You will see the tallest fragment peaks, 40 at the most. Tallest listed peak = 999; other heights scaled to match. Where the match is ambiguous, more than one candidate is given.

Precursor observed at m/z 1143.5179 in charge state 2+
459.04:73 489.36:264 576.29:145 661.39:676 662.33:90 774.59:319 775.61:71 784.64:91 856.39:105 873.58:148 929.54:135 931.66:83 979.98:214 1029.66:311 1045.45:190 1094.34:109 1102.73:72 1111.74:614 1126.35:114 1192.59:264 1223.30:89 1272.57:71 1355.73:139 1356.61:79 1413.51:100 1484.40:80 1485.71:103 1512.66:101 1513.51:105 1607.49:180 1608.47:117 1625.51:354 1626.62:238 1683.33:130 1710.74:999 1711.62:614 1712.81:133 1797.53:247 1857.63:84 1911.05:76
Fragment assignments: 489.36 y4 | 576.29 b5 | 661.39 y6 | 662.33 y6 M+1 | 774.59 y7 | 775.61 y7 M+1 | 873.58 y8 | 929.54 y16²⁺ | 931.66 b8 | 979.98 y17²⁺ | 1029.66 y18²⁺ | 1045.45 y10 | 1094.34 b9 or y19²⁺ | 1192.59 y11 | 1355.73 y12 | 1356.61 y12 M+1 | 1413.51 b12 | 1512.66 b13 | 1513.51 b13 M+1 | 1625.51 b14 | 1626.62 b14 M+1 | 1710.74 y15 | 1711.62 y15 M+1 | 1857.63 y16 | 1911.05 b17
First choice: VEVTM(+15.99)PEEYM(+15.99)GDVIGDINSR
How sure: almost certain
Not ruled out: none
Modifications: oxidation on M5 and oxidation on M10
Molecular formula: C95H152N24O37S2
Calculated mass: 2285.0192 Da
Stretches of unproven order: V1-E2, P6-E8, G11-D12, G15-D16, N18-R20

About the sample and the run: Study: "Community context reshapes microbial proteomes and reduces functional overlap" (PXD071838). The proteins were cleaved with trypsin. Precursor fragmentation: CID. Expect fragment mass errors of up to 0.5 m/z.